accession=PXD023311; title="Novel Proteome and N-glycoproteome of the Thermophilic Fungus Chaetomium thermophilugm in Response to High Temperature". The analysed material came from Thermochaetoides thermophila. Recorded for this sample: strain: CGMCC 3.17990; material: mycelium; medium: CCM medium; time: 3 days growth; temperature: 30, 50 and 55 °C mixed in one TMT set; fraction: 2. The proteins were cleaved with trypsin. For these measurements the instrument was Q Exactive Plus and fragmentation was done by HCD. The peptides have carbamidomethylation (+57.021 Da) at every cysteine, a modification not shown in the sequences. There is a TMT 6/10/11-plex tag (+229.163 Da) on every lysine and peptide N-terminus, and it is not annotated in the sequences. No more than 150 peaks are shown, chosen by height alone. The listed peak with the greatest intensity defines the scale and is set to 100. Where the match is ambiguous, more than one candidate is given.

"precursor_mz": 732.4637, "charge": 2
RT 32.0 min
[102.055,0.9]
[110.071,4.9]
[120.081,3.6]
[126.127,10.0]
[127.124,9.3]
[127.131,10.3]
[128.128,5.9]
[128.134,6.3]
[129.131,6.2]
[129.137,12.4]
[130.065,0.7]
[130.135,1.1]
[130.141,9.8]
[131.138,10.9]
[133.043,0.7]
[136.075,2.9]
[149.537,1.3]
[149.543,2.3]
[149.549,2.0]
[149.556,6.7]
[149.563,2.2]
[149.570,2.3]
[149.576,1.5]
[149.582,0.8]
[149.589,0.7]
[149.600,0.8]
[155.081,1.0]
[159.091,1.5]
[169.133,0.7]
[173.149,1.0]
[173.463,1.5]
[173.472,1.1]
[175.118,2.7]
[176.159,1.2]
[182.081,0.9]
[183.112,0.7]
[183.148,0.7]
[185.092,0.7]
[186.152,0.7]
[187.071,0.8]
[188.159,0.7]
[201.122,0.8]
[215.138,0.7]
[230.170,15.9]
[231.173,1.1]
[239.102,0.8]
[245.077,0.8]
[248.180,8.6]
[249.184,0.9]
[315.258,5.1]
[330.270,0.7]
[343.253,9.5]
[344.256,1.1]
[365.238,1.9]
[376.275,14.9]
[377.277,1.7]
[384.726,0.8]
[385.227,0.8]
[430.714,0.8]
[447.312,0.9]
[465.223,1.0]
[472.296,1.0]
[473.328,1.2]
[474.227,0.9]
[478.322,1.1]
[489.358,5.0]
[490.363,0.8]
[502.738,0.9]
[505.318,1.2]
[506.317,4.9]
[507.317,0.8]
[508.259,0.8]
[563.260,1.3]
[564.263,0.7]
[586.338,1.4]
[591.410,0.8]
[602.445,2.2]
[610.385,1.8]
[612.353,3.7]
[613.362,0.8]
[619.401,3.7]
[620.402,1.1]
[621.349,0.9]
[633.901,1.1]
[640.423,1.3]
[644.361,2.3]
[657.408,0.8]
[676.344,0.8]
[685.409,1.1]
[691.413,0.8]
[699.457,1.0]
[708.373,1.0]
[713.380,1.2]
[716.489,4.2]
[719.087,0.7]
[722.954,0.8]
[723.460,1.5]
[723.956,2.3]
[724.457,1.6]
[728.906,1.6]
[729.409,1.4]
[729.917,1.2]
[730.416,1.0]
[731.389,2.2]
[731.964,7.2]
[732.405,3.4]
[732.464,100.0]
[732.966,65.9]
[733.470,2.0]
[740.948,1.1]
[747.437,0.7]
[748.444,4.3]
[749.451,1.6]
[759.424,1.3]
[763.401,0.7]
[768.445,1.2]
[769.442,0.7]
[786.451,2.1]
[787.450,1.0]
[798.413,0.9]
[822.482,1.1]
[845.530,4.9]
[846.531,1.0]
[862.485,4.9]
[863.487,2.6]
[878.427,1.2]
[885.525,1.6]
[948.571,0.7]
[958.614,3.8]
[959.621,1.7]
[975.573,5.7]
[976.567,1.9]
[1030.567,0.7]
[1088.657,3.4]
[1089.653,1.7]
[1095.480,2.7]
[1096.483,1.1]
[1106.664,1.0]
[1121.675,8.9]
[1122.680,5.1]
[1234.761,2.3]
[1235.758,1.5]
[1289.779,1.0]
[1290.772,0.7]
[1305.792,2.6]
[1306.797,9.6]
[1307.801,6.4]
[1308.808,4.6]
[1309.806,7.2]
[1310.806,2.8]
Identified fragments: y_1+ +K = 376.275, y_2+ +I = 489.358, y_3+ +L = 602.445, y_4+ +N = 716.489, y_5+ +E = 845.530, y_6+ +L = 958.614, y_7+ +Y = 1121.675, b_1+ +I = 343.253, b_2+ +Y = 506.317, b_3+ +L = 619.401, b_4+ +E = 748.444, b_5+ +N = 862.485, b_6+ +L = 975.573, b_7+ +I = 1088.657, y_4-NH3+ = 699.457, a_1+ = 315.258, a_2+ = 478.322, a_3+ = 591.410, precursor-H2O++ = 723.460, precursor-NH3++ = 723.956, precursor++ = 732.464, imm E = 102.055, imm Y = 136.075, whole tag = 230.170, reporter ion = 126.127, reporter ion = 127.124, reporter ion = 127.131, reporter ion = 128.128, reporter ion = 128.134, reporter ion = 129.131, reporter ion = 129.137, reporter ion = 130.135, reporter ion = 130.141, reporter ion = 131.138, whole tag isotope = 231.173, b_1+ isotope = 344.256, y_1+ isotope = 377.277, y_2+ isotope = 490.363, b_2+ isotope = 507.317, b_3+ isotope = 620.402, precursor-NH3++ isotope = 724.457, precursor++ isotope = 732.966, precursor++ 2nd isotope = 733.470, b_4+ isotope = 749.451, y_5+ isotope = 846.531, b_5+ isotope = 863.487, y_6+ isotope = 959.621, b_6+ isotope = 976.567, b_7+ isotope = 1089.653, y_7+ isotope = 1122.680
First choice: IYLENLIK
Assignment confidence: 0.99
Other contenders: n/a
Molecular formula: C64[13C]8H120N12[15N]2O17; Calculated monoisotopic mass: 1462.9165 Da; Precursor error: -2.5 ppm; Share of listed intensity explained: 69%; Order not shown by the fragments: none